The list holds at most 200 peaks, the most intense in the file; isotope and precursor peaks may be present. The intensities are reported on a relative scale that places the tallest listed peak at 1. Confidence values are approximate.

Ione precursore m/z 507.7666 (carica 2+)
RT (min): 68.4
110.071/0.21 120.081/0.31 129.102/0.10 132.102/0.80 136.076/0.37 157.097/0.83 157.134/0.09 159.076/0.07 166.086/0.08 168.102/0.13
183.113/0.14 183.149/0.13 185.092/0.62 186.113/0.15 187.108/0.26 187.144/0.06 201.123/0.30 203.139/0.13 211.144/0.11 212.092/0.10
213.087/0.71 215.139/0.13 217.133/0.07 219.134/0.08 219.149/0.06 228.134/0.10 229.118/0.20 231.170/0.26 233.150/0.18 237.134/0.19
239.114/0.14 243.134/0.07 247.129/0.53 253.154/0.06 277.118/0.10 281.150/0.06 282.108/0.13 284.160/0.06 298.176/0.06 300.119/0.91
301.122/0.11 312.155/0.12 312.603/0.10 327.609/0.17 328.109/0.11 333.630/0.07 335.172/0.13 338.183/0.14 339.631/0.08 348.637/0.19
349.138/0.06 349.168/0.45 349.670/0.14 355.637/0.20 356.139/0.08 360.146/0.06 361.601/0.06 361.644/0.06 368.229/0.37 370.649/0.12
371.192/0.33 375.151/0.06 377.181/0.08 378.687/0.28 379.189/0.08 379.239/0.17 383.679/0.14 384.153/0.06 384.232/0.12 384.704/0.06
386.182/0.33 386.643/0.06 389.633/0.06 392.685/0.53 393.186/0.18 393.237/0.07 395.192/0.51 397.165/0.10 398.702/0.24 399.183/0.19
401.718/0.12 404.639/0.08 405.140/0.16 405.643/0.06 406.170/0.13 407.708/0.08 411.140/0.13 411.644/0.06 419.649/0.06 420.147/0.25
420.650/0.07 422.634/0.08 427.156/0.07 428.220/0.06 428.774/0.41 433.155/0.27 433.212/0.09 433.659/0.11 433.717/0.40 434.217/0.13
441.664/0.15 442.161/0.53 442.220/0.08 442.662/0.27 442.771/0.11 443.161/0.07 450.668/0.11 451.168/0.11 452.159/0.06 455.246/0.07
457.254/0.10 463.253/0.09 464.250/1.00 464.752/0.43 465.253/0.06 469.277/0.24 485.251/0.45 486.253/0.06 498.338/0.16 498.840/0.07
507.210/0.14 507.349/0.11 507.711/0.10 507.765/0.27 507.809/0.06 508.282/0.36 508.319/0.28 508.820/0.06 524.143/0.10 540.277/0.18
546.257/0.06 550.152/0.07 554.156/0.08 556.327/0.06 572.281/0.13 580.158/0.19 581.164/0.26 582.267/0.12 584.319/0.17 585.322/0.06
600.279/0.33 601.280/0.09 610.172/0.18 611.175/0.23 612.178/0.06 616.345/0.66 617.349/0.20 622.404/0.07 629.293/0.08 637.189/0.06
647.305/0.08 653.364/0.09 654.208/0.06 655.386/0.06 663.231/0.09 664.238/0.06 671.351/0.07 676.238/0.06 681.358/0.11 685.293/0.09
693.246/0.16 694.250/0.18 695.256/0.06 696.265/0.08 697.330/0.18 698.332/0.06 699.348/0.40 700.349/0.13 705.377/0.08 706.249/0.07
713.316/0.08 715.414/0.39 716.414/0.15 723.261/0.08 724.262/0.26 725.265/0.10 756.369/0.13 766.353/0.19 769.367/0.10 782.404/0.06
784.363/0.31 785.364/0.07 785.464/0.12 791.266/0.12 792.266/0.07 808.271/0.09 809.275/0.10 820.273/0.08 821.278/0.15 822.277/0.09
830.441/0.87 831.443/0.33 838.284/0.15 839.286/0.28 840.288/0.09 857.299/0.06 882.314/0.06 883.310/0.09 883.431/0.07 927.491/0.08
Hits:
1) SPDVFTHVL (firm, 99%)
Mods: none
Formula: C47H71N11O14
Calculated mass: 1013.5182 Da
Error: +0.4 ppm
Matched intensity: 38%
Cleavages seen: 8 of 8
Protein: Ankyrin repeat and BTB/POZ domain-containing protein 1 (ABTB1, Q969K4)
Neutral mass: 1013.519 Da
Residues the ladder does not order: none
Peak annotations: 110.07 imm H, 120.08 imm F, 132.10 y1+, 157.10 a2+, 185.09 b2+, 231.17 y2+, 282.11 b3-H2O+, 300.12 b3+, 301.12 b3+ iso1, 312.16 int(PDV), 338.18 int(THV), 368.23 y3+, 371.19 a4+, 383.68 b7-H2O++, 386.18 int(FTH), 392.69 b7++, 393.19 b7++ iso1, 399.18 b4+, 433.21 b8-H2O++, 442.22 b8++, 455.25 y8-H2O++, 464.25 y8++, 464.75 y8++ iso1, 465.25 y8++ iso2, 469.28 y4+, 485.25 int(VFTH), 486.25 int(VFTH) iso1, 507.77 precursor++, 546.26 b5+, 616.35 y5+, 617.35 y5+ iso1, 629.29 b6-H2O+, 647.31 b6+, 697.33 int(PDVFTH), 698.33 int(PDVFTH) iso1, 715.41 y6+, 716.41 y6+ iso1, 756.37 a7+, 766.35 b7-H2O+, 784.36 b7+, 785.36 b7+ iso1, 830.44 y7+, 831.44 y7+ iso1, 883.43 b8+, 927.49 y8+

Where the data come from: Taxon: Homo sapiens. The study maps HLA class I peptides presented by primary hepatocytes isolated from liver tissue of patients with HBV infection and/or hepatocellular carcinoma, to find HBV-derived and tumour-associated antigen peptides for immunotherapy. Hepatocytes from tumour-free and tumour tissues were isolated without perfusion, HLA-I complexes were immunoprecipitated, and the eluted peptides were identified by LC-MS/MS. Sample conditions: extract: HLA-I bound peptides (immunoprecipitation). Prep note: protease digestion skipped. MS2 spectra: HCD, acquired on Orbitrap Fusion Lumos.